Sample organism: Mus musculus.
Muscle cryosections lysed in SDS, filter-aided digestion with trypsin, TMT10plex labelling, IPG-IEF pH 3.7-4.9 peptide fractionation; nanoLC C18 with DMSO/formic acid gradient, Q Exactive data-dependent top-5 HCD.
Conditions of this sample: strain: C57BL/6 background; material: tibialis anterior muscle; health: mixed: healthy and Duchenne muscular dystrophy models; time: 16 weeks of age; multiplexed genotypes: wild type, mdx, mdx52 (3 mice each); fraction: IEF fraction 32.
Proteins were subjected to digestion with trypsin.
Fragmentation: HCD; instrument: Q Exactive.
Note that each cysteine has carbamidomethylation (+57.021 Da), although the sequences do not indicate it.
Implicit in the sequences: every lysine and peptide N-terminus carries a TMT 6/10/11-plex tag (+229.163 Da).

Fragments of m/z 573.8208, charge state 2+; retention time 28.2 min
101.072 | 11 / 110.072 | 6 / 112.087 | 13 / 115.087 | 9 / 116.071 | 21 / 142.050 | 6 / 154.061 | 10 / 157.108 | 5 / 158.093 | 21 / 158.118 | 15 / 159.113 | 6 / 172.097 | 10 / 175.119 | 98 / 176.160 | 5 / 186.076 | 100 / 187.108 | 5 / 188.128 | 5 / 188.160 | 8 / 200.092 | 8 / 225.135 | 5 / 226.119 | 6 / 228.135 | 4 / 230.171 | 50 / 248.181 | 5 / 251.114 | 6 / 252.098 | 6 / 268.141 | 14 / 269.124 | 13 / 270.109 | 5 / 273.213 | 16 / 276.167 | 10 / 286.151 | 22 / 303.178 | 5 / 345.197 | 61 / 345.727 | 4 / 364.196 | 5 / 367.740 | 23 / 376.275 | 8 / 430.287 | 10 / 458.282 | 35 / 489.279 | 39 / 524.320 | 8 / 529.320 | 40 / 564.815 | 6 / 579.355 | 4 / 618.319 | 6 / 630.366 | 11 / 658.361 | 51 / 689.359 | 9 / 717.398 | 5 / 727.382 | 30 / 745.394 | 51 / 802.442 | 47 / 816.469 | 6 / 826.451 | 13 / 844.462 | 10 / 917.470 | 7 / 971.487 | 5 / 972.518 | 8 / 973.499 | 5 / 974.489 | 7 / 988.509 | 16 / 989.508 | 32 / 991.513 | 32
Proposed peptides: {"DLAESVQR": 0.99}
Modifications: only the fixed ones
Chemical formula: C45[13C]4H84N13[15N]O17
Theoretical neutral mass: 1145.6243 Da
Error: +2.4 ppm
Intensity explained: 60%
Source protein: Threonine--tRNA ligase, mitochondrial (Tars2, Q3UQ84)
Position in protein: 700-707
Organism: Mus musculus
Neutral mass: 1145.627 Da
Matched peaks: imm(Q) at 101.072, imm(R-17) at 112.087, y1-18 at 157.108, y1-17 at 158.093, int SV-28 at 159.113, y1 at 175.119, int SV at 187.108, int VQ at 228.135, intact tag at 230.171, y2-17 at 286.151, y2 at 303.178, b1 at 345.197, a2 at 430.287, b2 at 458.282, y4 at 489.279, b3 at 529.320, p-18^2+ at 564.815, y5 at 618.319, a4 at 630.366, b4 at 658.361, y6 at 689.359, a5 at 717.398, b5-18 at 727.382, b5 at 745.394, y7 at 802.442, a6 at 816.469, b6-18 at 826.451, b6 at 844.462, b7 at 972.518